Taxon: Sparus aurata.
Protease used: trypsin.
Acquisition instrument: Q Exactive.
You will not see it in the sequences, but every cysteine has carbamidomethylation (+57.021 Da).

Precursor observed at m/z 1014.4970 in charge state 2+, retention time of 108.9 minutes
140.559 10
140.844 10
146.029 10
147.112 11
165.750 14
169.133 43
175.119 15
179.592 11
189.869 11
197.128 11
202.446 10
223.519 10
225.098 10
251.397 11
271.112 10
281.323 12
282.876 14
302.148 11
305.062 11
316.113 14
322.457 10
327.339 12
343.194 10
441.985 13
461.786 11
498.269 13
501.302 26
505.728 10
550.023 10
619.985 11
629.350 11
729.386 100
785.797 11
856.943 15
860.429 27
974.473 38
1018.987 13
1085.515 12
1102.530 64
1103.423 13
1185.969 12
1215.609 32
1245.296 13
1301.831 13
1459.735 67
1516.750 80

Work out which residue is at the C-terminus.
R, that is, arginine.

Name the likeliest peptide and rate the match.
EDAPVGPFLQNMPSEQIR
P(correct): 0.99
Other candidates: none close

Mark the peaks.
169.133 is internal-PV-CO; 175.119 is y1; 197.128 is internal-PV; 302.148 is internal-GPF; 316.113 is b3; 498.269 is internal-PVGPF; 729.386 is y6; 856.943 is y15(2+); 860.429 is y7; 974.473 is y8; 1085.515 is y9-NH3; 1102.530 is y9; 1215.609 is y10; 1459.735 is y12; 1516.750 is y13

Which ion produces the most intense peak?
The identity of the m/z 729.386 peak is y6: the last 6 residues (PSEQIR), charge 1+.